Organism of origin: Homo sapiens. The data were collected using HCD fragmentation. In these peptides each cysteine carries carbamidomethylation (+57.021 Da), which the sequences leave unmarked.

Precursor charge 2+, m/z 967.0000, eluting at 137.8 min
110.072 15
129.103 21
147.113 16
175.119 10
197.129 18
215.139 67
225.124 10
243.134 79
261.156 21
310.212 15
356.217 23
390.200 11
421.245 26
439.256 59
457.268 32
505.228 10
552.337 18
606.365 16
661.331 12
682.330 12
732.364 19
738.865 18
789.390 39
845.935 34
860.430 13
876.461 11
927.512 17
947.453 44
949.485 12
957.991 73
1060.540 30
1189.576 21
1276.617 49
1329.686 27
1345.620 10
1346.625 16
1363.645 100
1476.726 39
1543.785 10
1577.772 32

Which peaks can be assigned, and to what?
147.113 (y_1); 261.156 (y_2); 390.200 (y_3); 505.228 (y_4); 661.331 (y_5); 732.364 (y_6); 860.430 (y_7); 947.453 (y_8); 1060.540 (y_9); 1189.576 (y_10); 1276.617 (y_11); 1363.645 (y_12); 682.330 (y_12(2+)); 1476.726 (y_13); 738.865 (y_13(2+)); 1577.772 (y_14); 789.390 (y_14(2+)); 845.935 (y_15(2+)); 243.134 (b_2); 356.217 (b_3); 457.268 (b_4); 1543.785 (b_14); 129.103 (y_1-H2O); 1345.620 (y_12-H2O); 1346.625 (y_12-NH3); 225.124 (b_2-H2O); 439.256 (b_4-H2O); 552.337 (b_5-H2O); 215.139 (a_2); 957.991 (p-H2O(2+))

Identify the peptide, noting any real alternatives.
1. Q[Deamidated]LLTLSSELSQARDENK - confident, 99%

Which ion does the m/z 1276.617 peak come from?
The ion y_11 accounts for m/z 1276.617: the last 11 residues (SELSQARDENK), charge 1+.

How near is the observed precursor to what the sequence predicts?
Expected m/z 966.9973; deviation +2.8 ppm.